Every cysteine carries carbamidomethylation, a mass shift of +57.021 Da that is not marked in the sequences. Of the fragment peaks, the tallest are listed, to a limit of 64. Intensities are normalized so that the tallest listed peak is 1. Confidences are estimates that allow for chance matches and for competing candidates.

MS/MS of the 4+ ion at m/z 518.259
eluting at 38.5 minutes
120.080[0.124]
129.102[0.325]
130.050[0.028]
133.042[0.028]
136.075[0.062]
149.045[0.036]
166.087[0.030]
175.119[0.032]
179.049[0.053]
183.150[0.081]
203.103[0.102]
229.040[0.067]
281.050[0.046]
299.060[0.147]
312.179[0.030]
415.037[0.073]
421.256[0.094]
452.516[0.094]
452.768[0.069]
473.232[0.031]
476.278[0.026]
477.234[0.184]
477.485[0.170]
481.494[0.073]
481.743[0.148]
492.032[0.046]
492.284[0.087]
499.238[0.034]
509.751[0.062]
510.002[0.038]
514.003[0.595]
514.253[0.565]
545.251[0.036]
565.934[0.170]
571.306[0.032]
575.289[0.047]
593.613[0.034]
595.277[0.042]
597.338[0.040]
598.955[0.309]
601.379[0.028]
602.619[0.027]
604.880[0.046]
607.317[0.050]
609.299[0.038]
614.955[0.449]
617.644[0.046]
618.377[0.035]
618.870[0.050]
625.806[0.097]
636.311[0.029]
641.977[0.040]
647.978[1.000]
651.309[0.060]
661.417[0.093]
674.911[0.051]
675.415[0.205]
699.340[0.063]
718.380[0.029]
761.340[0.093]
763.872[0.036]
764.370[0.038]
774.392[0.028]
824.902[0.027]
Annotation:
y1: 166.087
y3: 421.256
y5: 607.317
y9++: 575.289
y10++: 625.806
y11++: 699.340
y12++: 763.872
y14+++: 614.955
y15+++: 647.978
p-NH3++++: 514.003
int VCRE: 545.251
imm(F): 120.080
imm(C(cam)): 133.042
p-NH3++++ iso1: 514.253
y12++ iso1: 764.370
Sequence: KVCREFTEREQGEVRF [0.99]
PTMs: only the fixed ones
Chemical formula: C88H140N28O28S
Calculated monoisotopic mass: 2069.0113 Da
Intensity explained: 47%
Cleavages seen: 9 of 15
Taxon: Homo sapiens
Precursor neutral mass: 2069.007 Da

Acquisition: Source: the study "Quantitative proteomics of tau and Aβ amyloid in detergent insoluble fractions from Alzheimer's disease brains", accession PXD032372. Organism: Homo sapiens. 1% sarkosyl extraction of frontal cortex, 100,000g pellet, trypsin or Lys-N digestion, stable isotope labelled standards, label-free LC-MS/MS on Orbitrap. Experimental condition: material: frontal cortex; clinical group: Alzheimer's disease. enzyme=Lys-N. How were the spectra acquired? On Orbitrap Eclipse, using HCD.